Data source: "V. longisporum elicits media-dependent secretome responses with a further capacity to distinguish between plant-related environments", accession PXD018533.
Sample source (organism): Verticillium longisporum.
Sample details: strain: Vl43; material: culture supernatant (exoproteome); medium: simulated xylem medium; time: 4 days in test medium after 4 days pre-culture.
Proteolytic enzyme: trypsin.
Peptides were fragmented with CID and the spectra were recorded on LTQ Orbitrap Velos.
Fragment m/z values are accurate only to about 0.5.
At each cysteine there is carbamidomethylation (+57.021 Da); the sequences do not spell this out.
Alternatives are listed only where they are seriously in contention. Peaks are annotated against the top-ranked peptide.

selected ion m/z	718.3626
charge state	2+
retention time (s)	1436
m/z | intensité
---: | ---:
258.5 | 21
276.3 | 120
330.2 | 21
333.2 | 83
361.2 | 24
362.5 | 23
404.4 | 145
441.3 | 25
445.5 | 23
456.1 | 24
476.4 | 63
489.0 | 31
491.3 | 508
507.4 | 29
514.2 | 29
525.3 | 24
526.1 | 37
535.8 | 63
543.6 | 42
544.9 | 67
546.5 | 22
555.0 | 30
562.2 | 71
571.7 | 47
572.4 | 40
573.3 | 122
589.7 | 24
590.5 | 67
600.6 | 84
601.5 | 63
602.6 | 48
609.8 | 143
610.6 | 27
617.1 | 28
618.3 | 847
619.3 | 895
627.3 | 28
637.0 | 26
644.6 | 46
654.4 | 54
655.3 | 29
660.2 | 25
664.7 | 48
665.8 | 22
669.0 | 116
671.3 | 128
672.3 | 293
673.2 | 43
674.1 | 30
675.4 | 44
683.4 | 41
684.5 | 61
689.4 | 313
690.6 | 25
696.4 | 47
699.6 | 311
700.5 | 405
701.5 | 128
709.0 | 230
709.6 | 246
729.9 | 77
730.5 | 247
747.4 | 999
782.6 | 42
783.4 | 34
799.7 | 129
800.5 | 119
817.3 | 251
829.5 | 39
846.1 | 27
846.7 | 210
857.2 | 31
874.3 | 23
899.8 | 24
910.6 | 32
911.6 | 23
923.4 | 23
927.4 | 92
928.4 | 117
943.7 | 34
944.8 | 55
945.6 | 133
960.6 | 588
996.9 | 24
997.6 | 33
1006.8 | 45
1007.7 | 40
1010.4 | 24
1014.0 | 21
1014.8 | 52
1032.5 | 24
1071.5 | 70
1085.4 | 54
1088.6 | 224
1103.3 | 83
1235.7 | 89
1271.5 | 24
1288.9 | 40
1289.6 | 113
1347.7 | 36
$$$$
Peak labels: {"y2": 276.3, "b3-H2O": 330.2, "y3": 333.2, "y4": 404.4, "b4": 476.4, "y5": 491.3, "b5-H2O": 572.4, "b5-NH3": 573.3, "b5": 590.5, "y12(2+)": 618.3, "y7": 619.3, "y13(2+)": 669.0, "b6-H2O": 671.3, "b6-NH3": 672.3, "b6-NH3 iso1": 673.2, "b6": 689.4, "b6 iso1": 690.6, "p-H2O(2+)": 709.6, "y8-NH3": 730.5, "y8": 747.4, "b7-NH3": 800.5, "y9-NH3": 829.5, "y9": 846.7, "b9": 945.6, "y10": 960.6, "b10": 1032.5, "y11": 1088.6, "y12": 1235.7, "b13": 1289.6}
Leading candidate: VTFQNVQGASAGEK
Est. probability: 99%
Modified residues: none
Elemental formula: C61H98N18O22
Bond coverage: 12 of 13
Precursor neutral mass: 1434.711 Da